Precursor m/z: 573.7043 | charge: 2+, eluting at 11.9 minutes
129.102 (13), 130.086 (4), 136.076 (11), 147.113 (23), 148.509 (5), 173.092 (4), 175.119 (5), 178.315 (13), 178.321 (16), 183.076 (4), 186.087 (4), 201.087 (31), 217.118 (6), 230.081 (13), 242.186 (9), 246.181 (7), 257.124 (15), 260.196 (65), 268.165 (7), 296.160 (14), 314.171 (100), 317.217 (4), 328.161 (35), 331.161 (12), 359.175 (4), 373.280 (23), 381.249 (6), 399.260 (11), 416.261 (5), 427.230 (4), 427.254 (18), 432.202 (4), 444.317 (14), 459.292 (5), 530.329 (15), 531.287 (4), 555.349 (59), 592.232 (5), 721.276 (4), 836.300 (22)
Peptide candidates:
1. YM[+15.9949]DEC[+57.0215]PC[+57.0215]R - good, 90%
Modified residues: oxidation on M2, carbamidomethylation on C5 and carbamidomethylation on C7; Chemical formula: C44H67N13O17S3; Error: +0.0 ppm; Bond coverage: 5 of 7; Neutral mass: 1145.394 Da
Fragment assignments:
136.076 immonium Y
175.119 y1+
432.202 y3+
592.232 y4+
721.276 y5+
836.300 y6+

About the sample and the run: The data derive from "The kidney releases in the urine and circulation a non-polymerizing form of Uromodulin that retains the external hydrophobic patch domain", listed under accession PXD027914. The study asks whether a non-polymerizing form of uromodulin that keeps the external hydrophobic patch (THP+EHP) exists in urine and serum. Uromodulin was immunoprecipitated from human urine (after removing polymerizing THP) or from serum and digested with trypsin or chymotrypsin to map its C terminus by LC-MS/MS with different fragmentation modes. The sample: organism: Homo sapiens; method: Orbitrap Fusion Lumos, trypsin digest, EThcD. Digestion enzyme: trypsin. The method of fragmentation was HCD.